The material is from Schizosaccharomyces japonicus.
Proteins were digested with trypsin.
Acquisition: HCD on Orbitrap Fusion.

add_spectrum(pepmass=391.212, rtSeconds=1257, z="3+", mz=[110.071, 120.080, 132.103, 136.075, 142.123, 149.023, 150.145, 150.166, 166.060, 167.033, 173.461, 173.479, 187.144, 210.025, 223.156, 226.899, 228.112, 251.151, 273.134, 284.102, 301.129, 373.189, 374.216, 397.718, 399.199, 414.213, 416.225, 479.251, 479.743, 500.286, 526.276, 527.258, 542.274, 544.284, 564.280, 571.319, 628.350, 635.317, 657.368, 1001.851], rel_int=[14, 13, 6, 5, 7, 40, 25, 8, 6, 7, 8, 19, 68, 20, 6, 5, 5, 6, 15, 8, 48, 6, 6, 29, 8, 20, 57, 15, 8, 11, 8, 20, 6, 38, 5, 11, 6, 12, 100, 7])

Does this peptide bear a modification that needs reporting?
No, nothing to report.

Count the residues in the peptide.
The peptide has 10 residues.

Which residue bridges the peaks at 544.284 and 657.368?
Observed difference: 113.084. Matching residue: leucine or isoleucine (L/I). Residue mass: 113.084.

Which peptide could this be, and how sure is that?
TIYHIQPSGR
Certainty: 99%
Runners-up: none close

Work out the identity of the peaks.
y4: 416.225
y5: 544.284
y6: 657.368
y7^2+: 397.718
y8^2+: 479.251
b5: 628.350
y4-NH3: 399.199
y5-H2O: 526.276
y5-NH3: 527.258
a2: 187.144
internal HI-CO: 223.156
internal HI: 251.151
internal YH-CO: 273.134
internal YH: 301.129
internal IYH: 414.213
internal YHIQ: 542.274
immonium H: 110.071
immonium Y: 136.075

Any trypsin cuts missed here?
Zero.

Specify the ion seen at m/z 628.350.
Peak at m/z 628.350, assigned b5: the first 5 residues (TIYHI), charge 1+.